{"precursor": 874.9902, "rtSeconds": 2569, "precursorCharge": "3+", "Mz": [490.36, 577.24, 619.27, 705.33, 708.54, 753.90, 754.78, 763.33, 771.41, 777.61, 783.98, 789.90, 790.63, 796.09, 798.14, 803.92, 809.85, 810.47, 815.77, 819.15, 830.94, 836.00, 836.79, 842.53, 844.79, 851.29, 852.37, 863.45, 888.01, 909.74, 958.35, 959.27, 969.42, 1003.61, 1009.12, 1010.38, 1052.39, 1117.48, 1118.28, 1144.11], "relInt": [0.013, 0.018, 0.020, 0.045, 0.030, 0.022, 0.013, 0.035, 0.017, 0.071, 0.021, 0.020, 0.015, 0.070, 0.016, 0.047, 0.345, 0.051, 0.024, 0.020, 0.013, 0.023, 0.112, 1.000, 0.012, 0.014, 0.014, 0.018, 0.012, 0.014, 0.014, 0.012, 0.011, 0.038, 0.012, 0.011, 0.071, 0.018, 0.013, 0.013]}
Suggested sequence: AS[Phospho]PALGS[Phospho]GHHDGSGDS[Phospho]LEMSSLDR [0.40]; alternatively AS[Phospho]PALGSGHHDGS[Phospho]GDS[Phospho]LEMSSLDR [0.35]; alternatively AS[Phospho]PALGS[Phospho]GHHDGS[Phospho]GDSLEMSSLDR [0.05]
Interpreted peaks, assuming the first: b15++ = 753.90, b16++ = 836.79, parent-H3PO4+++ = 842.53, y19-H3PO4++ = 1003.61, y19++ = 1052.39

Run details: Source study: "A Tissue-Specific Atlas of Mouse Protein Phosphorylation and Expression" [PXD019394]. In terms of species, the sample is from Mus musculus. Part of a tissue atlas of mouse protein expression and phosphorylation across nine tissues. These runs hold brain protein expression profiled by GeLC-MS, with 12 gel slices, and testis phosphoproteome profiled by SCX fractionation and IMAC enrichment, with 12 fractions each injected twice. enzyme=trypsin. Mass spectrometer LTQ Orbitrap, fragmentation CID. Fragment masses are of low resolution, good to about 0.5 m/z.